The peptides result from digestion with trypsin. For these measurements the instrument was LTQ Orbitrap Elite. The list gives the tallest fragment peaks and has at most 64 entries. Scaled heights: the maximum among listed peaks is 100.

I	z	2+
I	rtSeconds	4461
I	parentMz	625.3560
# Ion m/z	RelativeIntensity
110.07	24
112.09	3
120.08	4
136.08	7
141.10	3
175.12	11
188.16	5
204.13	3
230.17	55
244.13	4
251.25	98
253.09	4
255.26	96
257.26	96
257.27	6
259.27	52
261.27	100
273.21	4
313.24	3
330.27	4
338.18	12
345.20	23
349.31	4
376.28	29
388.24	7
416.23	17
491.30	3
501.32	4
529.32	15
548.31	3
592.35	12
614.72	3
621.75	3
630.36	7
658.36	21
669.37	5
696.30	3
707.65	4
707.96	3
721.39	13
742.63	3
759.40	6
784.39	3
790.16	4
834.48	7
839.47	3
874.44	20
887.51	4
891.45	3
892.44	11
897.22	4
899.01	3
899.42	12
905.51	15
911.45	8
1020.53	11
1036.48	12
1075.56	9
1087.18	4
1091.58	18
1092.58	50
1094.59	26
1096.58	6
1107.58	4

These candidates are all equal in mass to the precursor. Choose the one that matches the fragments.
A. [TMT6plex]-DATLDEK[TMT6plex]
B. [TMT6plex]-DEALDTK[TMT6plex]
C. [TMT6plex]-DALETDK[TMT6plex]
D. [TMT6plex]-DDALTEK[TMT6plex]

(C)
Count of matched b and y ions: 7 for A, 6 for B, 12 for C and 4 for D.

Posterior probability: 99%
Ions assigned:
230.17  cleaved tag
376.28  y1
345.20  b1
658.36  b4
874.44  b6
416.23  b2
529.32  b3
905.51  y6
721.39  y4
592.35  y3
388.24  a2
630.36  a4
834.48  y5
759.40  b5
501.32  a3
887.51  y6-H2O
491.30  y2